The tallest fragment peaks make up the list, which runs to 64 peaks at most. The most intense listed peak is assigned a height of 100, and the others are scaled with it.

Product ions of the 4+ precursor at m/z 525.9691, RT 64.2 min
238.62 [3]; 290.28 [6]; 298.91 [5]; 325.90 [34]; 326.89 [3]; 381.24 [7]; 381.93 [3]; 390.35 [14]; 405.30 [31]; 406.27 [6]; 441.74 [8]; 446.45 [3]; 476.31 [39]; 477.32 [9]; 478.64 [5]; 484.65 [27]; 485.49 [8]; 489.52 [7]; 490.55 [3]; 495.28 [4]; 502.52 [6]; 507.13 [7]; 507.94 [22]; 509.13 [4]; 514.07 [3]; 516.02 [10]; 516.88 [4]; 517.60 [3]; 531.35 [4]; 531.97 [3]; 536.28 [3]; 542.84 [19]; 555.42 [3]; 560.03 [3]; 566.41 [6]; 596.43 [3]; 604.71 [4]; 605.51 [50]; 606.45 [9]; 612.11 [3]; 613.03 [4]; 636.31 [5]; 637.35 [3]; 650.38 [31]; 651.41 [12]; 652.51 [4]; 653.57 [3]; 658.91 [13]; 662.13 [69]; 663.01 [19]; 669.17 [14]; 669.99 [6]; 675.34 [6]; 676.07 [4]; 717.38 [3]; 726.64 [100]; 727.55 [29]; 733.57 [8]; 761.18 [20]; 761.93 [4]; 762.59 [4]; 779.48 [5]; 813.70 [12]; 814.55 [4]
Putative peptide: VHTEC(cam)C(cam)HGDLLEC(pam)ADDR 0.40
Measured neutral mass: 2099.847 Da
Peak annotations: 290.28 is y2 | 325.90 is y5(2+) | 390.35 is y6(2+) | 405.30 is y3 | 406.27 is y3 isotope | 476.31 is y4 | 477.32 is y4 isotope | 484.65 is b12(3+) | 542.84 is b13(3+) | 605.51 is b10(2+) | 650.38 is y5 | 651.41 is y5 isotope | 662.13 is b11(2+) | 726.64 is b12(2+) | 779.48 is y6 | 813.70 is b13(2+)

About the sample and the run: Material from Homo sapiens was analysed. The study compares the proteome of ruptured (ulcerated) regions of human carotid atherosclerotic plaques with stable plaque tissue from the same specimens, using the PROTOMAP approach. The sample: material: carotid atherosclerotic plaque tissue; clinical group: carotid atherosclerosis; method: SDS-PAGE in-gel tryptic digest, label-free LC-MS/MS; fraction: gel band 8. Enzyme used for proteolysis: trypsin. Fragment ions were generated by CID. Fragment masses are of low resolution, good to about 0.5 m/z.